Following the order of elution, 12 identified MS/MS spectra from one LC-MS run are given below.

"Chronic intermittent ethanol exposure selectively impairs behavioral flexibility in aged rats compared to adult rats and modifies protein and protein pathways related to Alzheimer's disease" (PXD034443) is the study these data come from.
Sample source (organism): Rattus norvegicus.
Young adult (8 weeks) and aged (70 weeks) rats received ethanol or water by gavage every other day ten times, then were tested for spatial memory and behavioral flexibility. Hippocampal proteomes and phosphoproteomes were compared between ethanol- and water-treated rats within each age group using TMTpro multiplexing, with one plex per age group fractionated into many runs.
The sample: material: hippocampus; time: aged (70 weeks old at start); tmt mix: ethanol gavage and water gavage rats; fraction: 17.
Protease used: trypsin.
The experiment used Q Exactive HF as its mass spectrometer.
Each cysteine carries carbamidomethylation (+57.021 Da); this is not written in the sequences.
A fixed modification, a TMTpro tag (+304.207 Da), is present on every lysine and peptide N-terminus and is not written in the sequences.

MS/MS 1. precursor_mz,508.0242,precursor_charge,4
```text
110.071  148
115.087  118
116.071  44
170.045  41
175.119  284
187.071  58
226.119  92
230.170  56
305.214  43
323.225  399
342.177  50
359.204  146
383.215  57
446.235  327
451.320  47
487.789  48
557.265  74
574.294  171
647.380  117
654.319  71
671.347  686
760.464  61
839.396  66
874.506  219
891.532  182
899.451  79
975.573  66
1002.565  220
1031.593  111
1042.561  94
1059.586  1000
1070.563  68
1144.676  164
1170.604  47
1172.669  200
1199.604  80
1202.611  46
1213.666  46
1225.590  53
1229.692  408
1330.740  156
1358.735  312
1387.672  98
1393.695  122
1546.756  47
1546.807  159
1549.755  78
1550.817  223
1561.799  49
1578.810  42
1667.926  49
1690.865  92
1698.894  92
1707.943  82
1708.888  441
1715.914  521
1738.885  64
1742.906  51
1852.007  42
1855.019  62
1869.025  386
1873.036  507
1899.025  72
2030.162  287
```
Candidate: RADLNQGIGEPQSPSR [0.99]
Calculated monoisotopic mass: 2028.0673 Da
Bonds covered: 12 of 15
Protein: EF-hand domain-containing protein D2 (Efhd2, Q4FZY0)
Measured neutral mass: 2028.068 Da
Residues the ladder does not order: R1-D3, P14-S15
Fragment annotation: 175.12 -> y1, 359.20 -> y3, 446.24 -> y4, 574.29 -> y5, 671.35 -> y6, 647.38 -> b3, 760.46 -> b4, 874.51 -> b5, 1002.57 -> b6, 1059.59 -> b7, 1172.67 -> b8, 1229.69 -> b9, 1358.74 -> b10, 342.18 -> y3-NH3, 557.27 -> y5-NH3, 654.32 -> y6-NH3, 839.40 -> y8-H2O, 1042.56 -> b7-NH3, 1031.59 -> a7, 1144.68 -> a8, 1330.74 -> a10, 187.07 -> internal-AD, 226.12 -> internal-PQ, 305.21 -> cleaved tag

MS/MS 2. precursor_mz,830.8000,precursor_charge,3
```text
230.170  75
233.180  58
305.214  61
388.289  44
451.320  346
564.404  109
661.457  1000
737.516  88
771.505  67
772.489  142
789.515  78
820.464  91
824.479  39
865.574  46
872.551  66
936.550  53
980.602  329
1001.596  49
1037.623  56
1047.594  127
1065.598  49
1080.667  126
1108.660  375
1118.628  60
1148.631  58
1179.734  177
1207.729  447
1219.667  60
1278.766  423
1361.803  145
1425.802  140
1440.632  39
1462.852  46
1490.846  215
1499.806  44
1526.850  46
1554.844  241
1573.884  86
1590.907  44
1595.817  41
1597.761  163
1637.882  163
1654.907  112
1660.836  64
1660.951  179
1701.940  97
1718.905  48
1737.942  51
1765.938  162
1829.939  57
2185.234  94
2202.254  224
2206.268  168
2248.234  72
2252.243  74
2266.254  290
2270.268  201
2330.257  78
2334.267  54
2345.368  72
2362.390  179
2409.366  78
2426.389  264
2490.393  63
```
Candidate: KQDGAVAM(+15.99)EM(+15.99)QPLK [0.99]
Calculated monoisotopic mass: 2489.3804 Da
Bonds covered: 13 of 13
Protein: Plasma membrane calcium-transporting ATPase 3 (Atp2b3, Q64568)
Measured neutral mass: 2489.378 Da
Residues the ladder does not order: none
Fragment annotation: 451.32 -> y1, 564.40 -> y2, 661.46 -> y3, 789.52 -> y4, 936.55 -> y5, 1065.60 -> y6, 737.52 -> b1, 865.57 -> b2, 980.60 -> b3, 1037.62 -> b4, 1108.66 -> b5, 1207.73 -> b6, 1278.77 -> b7, 1425.80 -> b8, 1554.84 -> b9, 1829.94 -> b11, 771.51 -> y4-H2O, 772.49 -> y4-NH3, 872.55 -> y5-CH4SO, 1001.60 -> y6-CH4SO, 1148.63 -> y7-CH4SO, 1219.67 -> y8-CH4SO, 1361.80 -> b8-CH4SO, 1490.85 -> b9-CH4SO, 1637.88 -> b10-CH4SO, 1765.94 -> b11-CH4SO, 1080.67 -> a5, 1179.73 -> a6, 1526.85 -> a9, 2490.39 -> precursor, 305.21 -> cleaved tag

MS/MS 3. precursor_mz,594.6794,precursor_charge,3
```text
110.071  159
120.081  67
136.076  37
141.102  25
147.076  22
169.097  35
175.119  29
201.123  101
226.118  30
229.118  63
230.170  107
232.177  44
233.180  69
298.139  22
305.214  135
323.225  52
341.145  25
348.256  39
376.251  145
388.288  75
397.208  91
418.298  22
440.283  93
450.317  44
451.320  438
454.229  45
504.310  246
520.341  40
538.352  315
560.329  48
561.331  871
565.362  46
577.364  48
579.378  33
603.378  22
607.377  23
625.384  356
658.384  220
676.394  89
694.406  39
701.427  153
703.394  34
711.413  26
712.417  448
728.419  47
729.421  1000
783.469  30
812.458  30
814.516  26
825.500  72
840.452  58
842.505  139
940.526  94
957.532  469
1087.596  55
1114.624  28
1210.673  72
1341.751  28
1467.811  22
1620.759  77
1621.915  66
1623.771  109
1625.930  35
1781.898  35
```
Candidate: AQGPAIDLSSSK [0.99]
Calculated monoisotopic mass: 1781.0180 Da
Bonds covered: 11 of 11
Measured neutral mass: 1781.016 Da
Residues the ladder does not order: none
Fragment annotation: 451.32 -> y1, 538.35 -> y2, 625.38 -> y3, 712.42 -> y4, 825.50 -> y5, 940.53 -> y6, 376.25 -> b1, 504.31 -> b2, 561.33 -> b3, 658.38 -> b4, 729.42 -> b5, 842.51 -> b6, 957.53 -> b7, 520.34 -> y2-H2O, 607.38 -> y3-H2O, 694.41 -> y4-H2O, 711.41 -> b5-H2O, 348.26 -> a1, 701.43 -> a5, 141.10 -> internal-PA-CO, 169.10 -> internal-PA, 201.12 -> internal-LS, 226.12 -> internal-GPA, 229.12 -> internal-ID, 397.21 -> internal-PAID, 305.21 -> cleaved tag

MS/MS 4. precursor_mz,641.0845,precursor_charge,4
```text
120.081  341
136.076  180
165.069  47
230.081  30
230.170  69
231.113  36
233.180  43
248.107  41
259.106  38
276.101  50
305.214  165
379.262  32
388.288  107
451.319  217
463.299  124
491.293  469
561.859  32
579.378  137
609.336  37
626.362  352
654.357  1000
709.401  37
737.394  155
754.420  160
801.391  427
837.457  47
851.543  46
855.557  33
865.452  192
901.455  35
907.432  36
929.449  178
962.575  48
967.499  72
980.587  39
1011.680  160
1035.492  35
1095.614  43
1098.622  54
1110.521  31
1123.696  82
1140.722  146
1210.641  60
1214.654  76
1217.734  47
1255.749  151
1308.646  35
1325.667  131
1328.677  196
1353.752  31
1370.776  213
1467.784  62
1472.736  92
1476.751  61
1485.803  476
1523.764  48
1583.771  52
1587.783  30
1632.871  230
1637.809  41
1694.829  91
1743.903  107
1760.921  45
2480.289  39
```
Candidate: WYM(+15.99)QFDDDEKQK [0.99]
Calculated monoisotopic mass: 2560.3090 Da
Bonds covered: 11 of 11
Protein: AP-2 complex subunit sigma (Ap2s1, P62744)
Measured neutral mass: 2560.309 Da
Residues the ladder does not order: none
Fragment annotation: 451.32 -> y1, 579.38 -> y2, 1011.68 -> y3, 1140.72 -> y4, 1255.75 -> y5, 1370.78 -> y6, 1485.80 -> y7, 1632.87 -> y8, 1760.92 -> y9, 491.29 -> b1, 654.36 -> b2, 801.39 -> b3, 929.45 -> b4, 1123.70 -> y4-NH3, 561.86 -> y4-H2O++, 1353.75 -> y6-NH3, 1467.78 -> y7-H2O, 1743.90 -> y9-NH3, 737.39 -> b3-CH4SO, 865.45 -> b4-CH4SO, 463.30 -> a1, 626.36 -> a2, 901.46 -> a4, 248.11 -> internal-M(+15.99)Q-CO, 276.10 -> internal-M(+15.99)Q, 120.08 -> imm F, 136.08 -> imm Y, 305.21 -> cleaved tag

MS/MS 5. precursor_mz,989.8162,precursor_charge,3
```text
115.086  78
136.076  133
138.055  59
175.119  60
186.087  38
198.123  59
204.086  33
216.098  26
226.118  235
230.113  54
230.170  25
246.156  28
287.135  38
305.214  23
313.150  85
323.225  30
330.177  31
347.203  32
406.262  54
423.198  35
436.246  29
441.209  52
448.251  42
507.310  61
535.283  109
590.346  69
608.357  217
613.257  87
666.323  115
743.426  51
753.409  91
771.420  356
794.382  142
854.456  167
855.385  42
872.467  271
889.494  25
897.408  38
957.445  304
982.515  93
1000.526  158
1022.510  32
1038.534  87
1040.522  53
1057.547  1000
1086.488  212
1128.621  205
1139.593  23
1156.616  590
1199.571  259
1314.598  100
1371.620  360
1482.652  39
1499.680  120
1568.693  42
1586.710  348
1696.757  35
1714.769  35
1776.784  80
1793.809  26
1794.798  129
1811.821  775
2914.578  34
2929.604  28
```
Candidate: TTTYTQGVPQSQGDLEYQMSTTAR [0.99]
Calculated monoisotopic mass: 2966.4252 Da
Bonds covered: 23 of 23
Protein: Junction plakoglobin (Jup, Q6P0K8)
Measured neutral mass: 2966.427 Da
Residues the ladder does not order: none
Fragment annotation: 175.12 -> y1, 246.16 -> y2, 347.20 -> y3, 448.25 -> y4, 535.28 -> y5, 666.32 -> y6, 794.38 -> y7, 957.45 -> y8, 1086.49 -> y9, 1199.57 -> y10, 1314.60 -> y11, 1371.62 -> y12, 1499.68 -> y13, 1586.71 -> y14, 1714.77 -> y15, 1811.82 -> y16, 406.26 -> b1, 507.31 -> b2, 608.36 -> b3, 771.42 -> b4, 872.47 -> b5, 1000.53 -> b6, 1057.55 -> b7, 1156.62 -> b8, 330.18 -> y3-NH3, 1482.65 -> y13-NH3, 1568.69 -> y14-H2O, 1696.76 -> y15-H2O, 1793.81 -> y16-H2O, 1794.80 -> y16-NH3, 897.41 -> y16-H2O++, 590.35 -> b3-H2O, 753.41 -> b4-H2O, 854.46 -> b5-H2O, 982.52 -> b6-H2O, 1040.52 -> b7-NH3, 1139.59 -> b8-NH3, 743.43 -> a4, 1128.62 -> a8, 186.09 -> internal-QG, 198.12 -> internal-PQ-CO, 216.10 -> internal-QS, 226.12 -> internal-PQ, 230.11 -> internal-TQ, 287.14 -> internal-TQG, 313.15 -> internal-PQS, 441.21 -> internal-PQSQ, 613.26 -> internal-PQSQGD, 136.08 -> imm Y, 305.21 -> cleaved tag

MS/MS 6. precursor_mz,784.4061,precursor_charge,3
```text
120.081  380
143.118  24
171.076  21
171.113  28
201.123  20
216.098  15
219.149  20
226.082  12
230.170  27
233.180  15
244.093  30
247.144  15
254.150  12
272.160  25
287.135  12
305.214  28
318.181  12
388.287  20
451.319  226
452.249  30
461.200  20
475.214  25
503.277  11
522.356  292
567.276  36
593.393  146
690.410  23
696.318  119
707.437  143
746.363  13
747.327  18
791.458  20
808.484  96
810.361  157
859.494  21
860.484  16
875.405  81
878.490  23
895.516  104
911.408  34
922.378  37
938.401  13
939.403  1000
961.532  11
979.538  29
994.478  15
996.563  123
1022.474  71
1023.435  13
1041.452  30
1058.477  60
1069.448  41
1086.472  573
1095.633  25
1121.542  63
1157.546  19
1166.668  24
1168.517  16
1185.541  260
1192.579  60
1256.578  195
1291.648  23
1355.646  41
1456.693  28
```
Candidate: M(+15.99)DENEFVAVTSTNAAK [0.99]
Calculated monoisotopic mass: 2350.1972 Da
Bonds covered: 15 of 15
Protein: Dihydropyrimidinase-related protein 4 (Dpysl4, Q62951)
Measured neutral mass: 2350.196 Da
Residues the ladder does not order: none
Fragment annotation: 451.32 -> y1, 522.36 -> y2, 593.39 -> y3, 707.44 -> y4, 808.48 -> y5, 895.52 -> y6, 996.56 -> y7, 1095.63 -> y8, 1166.67 -> y9, 452.25 -> b1, 567.28 -> b2, 696.32 -> b3, 810.36 -> b4, 939.40 -> b5, 1086.47 -> b6, 1185.54 -> b7, 1256.58 -> b8, 1355.65 -> b9, 1456.69 -> b10, 690.41 -> y4-NH3, 791.46 -> y5-NH3, 878.49 -> y6-NH3, 979.54 -> y7-NH3, 503.28 -> b2-CH4SO, 746.36 -> b4-CH4SO, 875.41 -> b5-CH4SO, 922.38 -> b5-NH3, 1022.47 -> b6-CH4SO, 1069.45 -> b6-NH3, 1121.54 -> b7-CH4SO, 1168.52 -> b7-NH3, 1192.58 -> b8-CH4SO, 1291.65 -> b9-CH4SO, 911.41 -> a5, 1058.48 -> a6, 1157.55 -> a7, 143.12 -> internal-VA-CO, 171.11 -> internal-VA, 201.12 -> internal-VT, 216.10 -> internal-TN, 219.15 -> internal-FV-CO, 226.08 -> internal-EN-H2O, 244.09 -> internal-EN, 247.14 -> internal-FV, 254.15 -> internal-AVT-H2O, 272.16 -> internal-AVT, 287.14 -> internal-TNA, 318.18 -> internal-FVA, 120.08 -> imm F, 305.21 -> cleaved tag

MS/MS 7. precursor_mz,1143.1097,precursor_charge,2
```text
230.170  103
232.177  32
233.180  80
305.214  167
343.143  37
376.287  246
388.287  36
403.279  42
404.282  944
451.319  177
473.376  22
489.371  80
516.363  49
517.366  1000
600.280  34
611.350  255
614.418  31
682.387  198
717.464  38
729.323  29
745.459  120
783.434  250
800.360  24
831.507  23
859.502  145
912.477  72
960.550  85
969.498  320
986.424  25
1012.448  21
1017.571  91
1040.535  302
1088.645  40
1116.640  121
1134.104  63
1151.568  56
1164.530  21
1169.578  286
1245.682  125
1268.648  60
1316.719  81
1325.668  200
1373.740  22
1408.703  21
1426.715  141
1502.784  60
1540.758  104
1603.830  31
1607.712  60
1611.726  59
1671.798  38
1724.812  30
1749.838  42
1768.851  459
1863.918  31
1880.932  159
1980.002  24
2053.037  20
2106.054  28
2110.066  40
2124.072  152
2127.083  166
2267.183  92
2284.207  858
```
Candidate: VLPMNTGVEAGETACK [0.99]
Calculated monoisotopic mass: 2284.2052 Da
Bonds covered: 15 of 15
Protein: Ornithine aminotransferase, mitochondrial (Oat, P04182)
Measured neutral mass: 2284.205 Da
Residues the ladder does not order: none
Fragment annotation: 451.32 -> y1, 611.35 -> y2, 682.39 -> y3, 783.43 -> y4, 912.48 -> y5, 969.50 -> y6, 1040.54 -> y7, 1169.58 -> y8, 1268.65 -> y9, 1325.67 -> y10, 1426.72 -> y11, 1540.76 -> y12, 1671.80 -> y13, 1768.85 -> y14, 404.28 -> b1, 517.37 -> b2, 614.42 -> b3, 745.46 -> b4, 859.50 -> b5, 960.55 -> b6, 1017.57 -> b7, 1116.64 -> b8, 1245.68 -> b9, 1316.72 -> b10, 1373.74 -> b11, 1502.78 -> b12, 1603.83 -> b13, 1151.57 -> y8-H2O, 1408.70 -> y11-H2O, 1863.92 -> y15-H2O, 376.29 -> a1, 489.37 -> a2, 717.46 -> a4, 831.51 -> a5, 1088.65 -> a8, 1134.10 -> precursor-H2O++, 343.14 -> internal-PMN, 600.28 -> internal-PMNTGV, 305.21 -> cleaved tag

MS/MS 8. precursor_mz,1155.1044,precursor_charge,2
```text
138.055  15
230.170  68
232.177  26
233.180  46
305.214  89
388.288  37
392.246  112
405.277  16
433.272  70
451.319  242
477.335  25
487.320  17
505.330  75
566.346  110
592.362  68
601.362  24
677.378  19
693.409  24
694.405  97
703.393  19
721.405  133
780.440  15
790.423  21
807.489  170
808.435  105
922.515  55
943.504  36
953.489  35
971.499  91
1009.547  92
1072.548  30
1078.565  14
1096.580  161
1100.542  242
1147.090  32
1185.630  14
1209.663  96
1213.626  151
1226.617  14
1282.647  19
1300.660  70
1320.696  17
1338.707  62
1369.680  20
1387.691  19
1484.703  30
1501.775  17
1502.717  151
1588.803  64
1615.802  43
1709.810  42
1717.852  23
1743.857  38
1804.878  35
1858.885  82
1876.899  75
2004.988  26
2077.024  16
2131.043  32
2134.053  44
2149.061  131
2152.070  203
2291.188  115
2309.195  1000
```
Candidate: SLSESYELSSDLQDK [0.99]
Calculated monoisotopic mass: 2308.1931 Da
Bonds covered: 14 of 14
Protein: IQ motif and SEC7 domain-containing protein 1 (Iqsec1, A0A0G2JUG7)
Measured neutral mass: 2308.194 Da
Residues the ladder does not order: none
Fragment annotation: 451.32 -> y1, 566.35 -> y2, 694.41 -> y3, 807.49 -> y4, 922.52 -> y5, 1009.55 -> y6, 1096.58 -> y7, 1209.66 -> y8, 1338.71 -> y9, 1501.78 -> y10, 1588.80 -> y11, 1717.85 -> y12, 1804.88 -> y13, 392.25 -> b1, 505.33 -> b2, 592.36 -> b3, 721.41 -> b4, 808.44 -> b5, 971.50 -> b6, 1100.54 -> b7, 1213.63 -> b8, 1300.66 -> b9, 1387.69 -> b10, 1502.72 -> b11, 1615.80 -> b12, 1743.86 -> b13, 1858.89 -> b14, 677.38 -> y3-NH3, 1078.57 -> y7-H2O, 1320.70 -> y9-H2O, 487.32 -> b2-H2O, 703.39 -> b4-H2O, 790.42 -> b5-H2O, 953.49 -> b6-H2O, 1282.65 -> b9-H2O, 1369.68 -> b10-H2O, 1484.70 -> b11-H2O, 477.34 -> a2, 693.41 -> a4, 780.44 -> a5, 943.50 -> a6, 1072.55 -> a7, 1185.63 -> a8, 2309.20 -> precursor, 305.21 -> cleaved tag

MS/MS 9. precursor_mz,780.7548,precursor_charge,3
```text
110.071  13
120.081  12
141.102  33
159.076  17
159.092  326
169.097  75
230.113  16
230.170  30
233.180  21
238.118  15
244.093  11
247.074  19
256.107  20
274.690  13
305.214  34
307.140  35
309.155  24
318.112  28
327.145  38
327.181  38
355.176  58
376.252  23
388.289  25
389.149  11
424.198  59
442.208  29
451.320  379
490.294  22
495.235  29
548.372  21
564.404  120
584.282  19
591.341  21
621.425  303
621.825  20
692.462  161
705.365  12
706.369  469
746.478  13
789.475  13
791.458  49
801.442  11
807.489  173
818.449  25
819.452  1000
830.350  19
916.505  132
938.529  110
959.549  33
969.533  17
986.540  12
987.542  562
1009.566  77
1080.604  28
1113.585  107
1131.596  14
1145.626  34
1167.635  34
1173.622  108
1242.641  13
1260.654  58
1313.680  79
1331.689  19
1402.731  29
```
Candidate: ANTDLPAWSAAMDAGLK [0.99]
Calculated monoisotopic mass: 2339.2441 Da
Bonds covered: 16 of 16
Protein: Triokinase/FMN cyclase (Tkfc, Q4KLZ6)
Measured neutral mass: 2339.243 Da
Residues the ladder does not order: none
Fragment annotation: 451.32 -> y1, 564.40 -> y2, 621.43 -> y3, 692.46 -> y4, 807.49 -> y5, 938.53 -> y6, 1009.57 -> y7, 1080.60 -> y8, 1167.64 -> y9, 376.25 -> b1, 490.29 -> b2, 591.34 -> b3, 706.37 -> b4, 819.45 -> b5, 916.51 -> b6, 987.54 -> b7, 1173.62 -> b8, 1260.65 -> b9, 1331.69 -> b10, 1402.73 -> b11, 789.48 -> y5-H2O, 801.44 -> b5-H2O, 969.53 -> b7-H2O, 1242.64 -> b9-H2O, 1313.68 -> b10-H2O, 791.46 -> a5, 959.55 -> a7, 1145.63 -> a8, 141.10 -> internal-PA-CO, 159.08 -> internal-SA, 169.10 -> internal-PA, 230.11 -> internal-SAA, 244.09 -> internal-DAG, 247.07 -> internal-MD, 318.11 -> internal-AMD, 355.18 -> internal-PAW, 389.15 -> internal-AAMD, 442.21 -> internal-PAWS, 584.28 -> internal-PAWSAA, 159.09 -> imm W, 305.21 -> cleaved tag

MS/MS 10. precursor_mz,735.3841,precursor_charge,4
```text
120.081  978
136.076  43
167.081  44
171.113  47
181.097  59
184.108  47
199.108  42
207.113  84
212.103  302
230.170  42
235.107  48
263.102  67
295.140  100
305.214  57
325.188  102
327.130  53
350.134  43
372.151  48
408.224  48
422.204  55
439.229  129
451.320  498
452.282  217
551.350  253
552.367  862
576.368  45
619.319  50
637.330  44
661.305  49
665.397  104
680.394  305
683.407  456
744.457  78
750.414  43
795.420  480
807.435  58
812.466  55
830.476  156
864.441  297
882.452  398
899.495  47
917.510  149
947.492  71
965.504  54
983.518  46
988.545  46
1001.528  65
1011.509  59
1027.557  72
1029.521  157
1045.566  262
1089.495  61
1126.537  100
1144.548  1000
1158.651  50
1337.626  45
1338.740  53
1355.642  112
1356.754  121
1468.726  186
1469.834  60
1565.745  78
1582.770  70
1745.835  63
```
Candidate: FVEDSFDPNINPTIGASFMTK [0.99]
Calculated monoisotopic mass: 2937.5079 Da
Bonds covered: 18 of 20
Protein: RAB22A, member RAS oncogene family (Predicted), isoform CRA_b (Rab22a, A0A9K3Y893)
Measured neutral mass: 2937.507 Da
Residues the ladder does not order: P8-N9, P12-T13
Fragment annotation: 451.32 -> y1, 552.37 -> y2, 683.41 -> y3, 830.48 -> y4, 917.51 -> y5, 988.55 -> y6, 1045.57 -> y7, 1158.65 -> y8, 1356.75 -> y10, 452.28 -> b1, 551.35 -> b2, 680.39 -> b3, 795.42 -> b4, 882.45 -> b5, 1029.52 -> b6, 1144.55 -> b7, 1355.64 -> b9, 1468.73 -> b10, 1582.77 -> b11, 665.40 -> y3-H2O, 812.47 -> y4-H2O, 899.50 -> y5-H2O, 1027.56 -> y7-H2O, 1338.74 -> y10-H2O, 864.44 -> b5-H2O, 1011.51 -> b6-H2O, 1126.54 -> b7-H2O, 1337.63 -> b9-H2O, 1565.75 -> b11-NH3, 1001.53 -> a6, 171.11 -> internal-IG, 181.10 -> internal-PT-H2O, 184.11 -> internal-PN-CO, 199.11 -> internal-PT, 207.11 -> internal-SF-CO, 212.10 -> internal-PN, 235.11 -> internal-SF, 263.10 -> internal-FD, 325.19 -> internal-PNI, 327.13 -> internal-DPN, 350.13 -> internal-DSF, 439.23 -> internal-PNIN, 637.33 -> internal-PNINPT, 120.08 -> imm F, 305.21 -> cleaved tag

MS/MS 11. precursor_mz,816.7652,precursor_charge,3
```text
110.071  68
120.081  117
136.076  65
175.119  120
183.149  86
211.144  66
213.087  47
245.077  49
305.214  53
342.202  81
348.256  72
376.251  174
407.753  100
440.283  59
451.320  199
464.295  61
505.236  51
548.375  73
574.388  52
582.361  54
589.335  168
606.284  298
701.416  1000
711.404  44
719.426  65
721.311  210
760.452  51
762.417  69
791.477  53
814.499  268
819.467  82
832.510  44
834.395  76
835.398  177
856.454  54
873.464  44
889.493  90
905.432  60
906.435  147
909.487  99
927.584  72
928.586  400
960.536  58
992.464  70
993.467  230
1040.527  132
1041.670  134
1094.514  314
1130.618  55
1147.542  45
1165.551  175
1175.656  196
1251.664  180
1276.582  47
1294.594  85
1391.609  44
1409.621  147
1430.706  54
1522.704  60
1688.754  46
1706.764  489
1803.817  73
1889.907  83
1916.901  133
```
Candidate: APDIILLDEATSALDTSNER [0.99]
Calculated monoisotopic mass: 2447.2716 Da
Bonds covered: 11 of 19
Protein: ATP-binding cassette sub-family B member 6 (Abcb6, O70595)
Measured neutral mass: 2447.274 Da
Residues the ladder does not order: P2-I4, L7-T11, S17-E19
Fragment annotation: 175.12 -> y1, 505.24 -> y4, 606.28 -> y5, 721.31 -> y6, 834.40 -> y7, 905.43 -> y8, 992.46 -> y9, 376.25 -> b1, 701.42 -> b4, 814.50 -> b5, 927.58 -> b6, 348.26 -> a1, 342.20 -> internal-DII, 305.21 -> cleaved tag

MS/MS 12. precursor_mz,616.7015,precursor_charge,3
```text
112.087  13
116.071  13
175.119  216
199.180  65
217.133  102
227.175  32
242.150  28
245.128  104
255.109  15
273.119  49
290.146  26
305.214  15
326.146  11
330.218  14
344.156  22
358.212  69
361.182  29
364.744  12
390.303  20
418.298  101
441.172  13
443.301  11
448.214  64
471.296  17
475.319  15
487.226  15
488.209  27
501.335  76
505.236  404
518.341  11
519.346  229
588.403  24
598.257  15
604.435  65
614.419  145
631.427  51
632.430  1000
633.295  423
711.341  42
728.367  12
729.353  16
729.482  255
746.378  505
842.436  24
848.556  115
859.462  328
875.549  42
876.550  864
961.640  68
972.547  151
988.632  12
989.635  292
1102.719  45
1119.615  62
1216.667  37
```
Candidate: LTLPFLLLQGSADR [0.99]
Calculated monoisotopic mass: 1847.0841 Da
Bonds covered: 13 of 13
Protein: Monoglyceride lipase (Mgll, Q8R431)
Measured neutral mass: 1847.083 Da
Residues the ladder does not order: none
Fragment annotation: 175.12 -> y1, 290.15 -> y2, 361.18 -> y3, 448.21 -> y4, 505.24 -> y5, 633.30 -> y6, 746.38 -> y7, 859.46 -> y8, 972.55 -> y9, 1119.62 -> y10, 1216.67 -> y11, 418.30 -> b1, 519.35 -> b2, 632.43 -> b3, 729.48 -> b4, 876.55 -> b5, 989.64 -> b6, 1102.72 -> b7, 273.12 -> y2-NH3, 344.16 -> y3-NH3, 487.23 -> y5-H2O, 488.21 -> y5-NH3, 728.37 -> y7-H2O, 729.35 -> y7-NH3, 842.44 -> y8-NH3, 501.34 -> b2-H2O, 614.42 -> b3-H2O, 390.30 -> a1, 604.44 -> a3, 848.56 -> a5, 961.64 -> a6, 199.18 -> internal-LL-CO, 217.13 -> internal-PF-CO, 227.18 -> internal-LL, 242.15 -> internal-LQ, 245.13 -> internal-PF, 358.21 -> internal-LPF, 471.30 -> internal-LPFL, 112.09 -> imm R-NH3, 305.21 -> cleaved tag